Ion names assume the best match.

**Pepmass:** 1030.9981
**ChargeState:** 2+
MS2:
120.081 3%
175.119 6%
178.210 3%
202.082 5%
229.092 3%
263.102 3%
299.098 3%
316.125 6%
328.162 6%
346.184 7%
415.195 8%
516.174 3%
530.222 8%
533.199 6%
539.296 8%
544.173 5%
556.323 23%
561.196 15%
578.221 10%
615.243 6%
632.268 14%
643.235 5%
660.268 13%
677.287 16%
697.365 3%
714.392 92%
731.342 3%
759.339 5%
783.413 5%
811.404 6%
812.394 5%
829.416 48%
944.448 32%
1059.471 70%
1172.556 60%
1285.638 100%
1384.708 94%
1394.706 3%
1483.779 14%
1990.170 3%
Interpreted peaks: 175.119: y1 +R; 346.184: y3 +GN; 556.323: y5 +PL; 714.392: y7 +GT; 829.416: y8 +N[Deamidated]; 944.448: y9 +D; 1059.471: y10 +D; 1172.556: y11 +I; 1285.638: y12 +L; 1384.708: y13 +V; 1483.779: y14 +V; 263.102: b2 +FD; 578.221: b5 +SNN; 677.287: b6 +V; 539.296: y5-NH3; 697.365: y7-NH3; 811.404: y8-H2O; 812.394: y8-NH3; 561.196: b5-NH3; 660.268: b6-NH3; 759.339: b7-NH3; 202.082: internal SN; 229.092: internal NN; 316.125: internal SNN; 328.162: internal NNV; 415.195: internal SNNV; 120.081: imm. F
Best candidate: FDSNNVVLIDDN[Deamidated]GTPLGNR
Reliability: 0.99
Runners-up: none
Monoisotopic mass: 2059.9811 Da | Error: +0.3 ppm | Intensity explained: 91% | Observed mass: 2059.982 Da | Residues the ladder does not order: F1-D2, S3-N5, G13-T14, P15-L16, G17-N18

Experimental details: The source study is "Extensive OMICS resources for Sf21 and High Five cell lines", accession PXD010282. The study's record names Spodoptera frugiperda and Trichoplusia ni. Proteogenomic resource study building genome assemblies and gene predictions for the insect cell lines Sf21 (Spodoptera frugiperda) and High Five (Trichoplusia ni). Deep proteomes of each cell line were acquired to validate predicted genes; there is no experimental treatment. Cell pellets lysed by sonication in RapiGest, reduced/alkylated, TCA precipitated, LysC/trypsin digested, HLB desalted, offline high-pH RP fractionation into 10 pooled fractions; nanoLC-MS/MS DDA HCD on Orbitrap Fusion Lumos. Experimental condition: strain: High Five; material: cells; extract: tryptic peptides, high pH reversed-phase prefractionated; method: MaxQuant Andromeda peak list, HCD FTMS. Proteolysis was carried out with trypsin. Fragment peaks have been charge-reduced to 1+ wherever their charge could be determined.